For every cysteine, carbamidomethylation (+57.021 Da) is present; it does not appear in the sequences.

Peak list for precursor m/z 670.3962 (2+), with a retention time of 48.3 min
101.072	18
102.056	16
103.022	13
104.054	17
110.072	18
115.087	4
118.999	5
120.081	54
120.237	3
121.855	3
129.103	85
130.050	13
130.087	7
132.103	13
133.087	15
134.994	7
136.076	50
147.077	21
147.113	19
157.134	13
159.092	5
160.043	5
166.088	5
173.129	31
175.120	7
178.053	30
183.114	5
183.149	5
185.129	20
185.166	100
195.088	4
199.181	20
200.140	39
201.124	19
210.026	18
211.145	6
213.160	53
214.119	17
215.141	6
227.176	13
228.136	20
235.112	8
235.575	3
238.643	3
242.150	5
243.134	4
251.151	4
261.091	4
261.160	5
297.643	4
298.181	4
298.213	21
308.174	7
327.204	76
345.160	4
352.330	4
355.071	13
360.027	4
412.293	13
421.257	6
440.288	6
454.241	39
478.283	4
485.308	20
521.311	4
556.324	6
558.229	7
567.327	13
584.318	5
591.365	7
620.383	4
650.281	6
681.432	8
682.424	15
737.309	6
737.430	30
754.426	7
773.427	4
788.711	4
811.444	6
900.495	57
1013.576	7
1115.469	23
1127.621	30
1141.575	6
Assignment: LVNLYGLLHGLQ (prob. 0.99)
PTMs: none | Precursor mass error: +8.9 ppm | Protein match: Rho guanine nucleotide exchange factor 2 (ARHGEF2, Q92974) | Position in protein: 742-753 | Species: Homo sapiens | Residues whose order the peaks leave open: L1-V2, G6-L7, H9-L11
Assigned peaks:
101.072 imm(Q)
110.072 imm(H)
130.050 y1-17
136.076 imm(Y)
147.077 y1
185.166 a2
213.160 b2
242.150 y2-18
243.134 y2-17
308.174 internal LHG
327.204 b3
412.293 a4
421.257 internal GLLH
440.288 b4
454.241 y4
567.327 y5
737.430 y7
900.495 y8
1013.576 y9
1127.621 y10

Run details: The material is from Homo sapiens. Recorded for this sample: strain: HUVEC; material: endothelial cell lysate immunoprecipitate; treatment: VEGF; time: 10 min; extract: control IP (mouse IgG); method: nanoLC-MS/MS Q Exactive, label-free DDA. Fragmentation was done with HCD.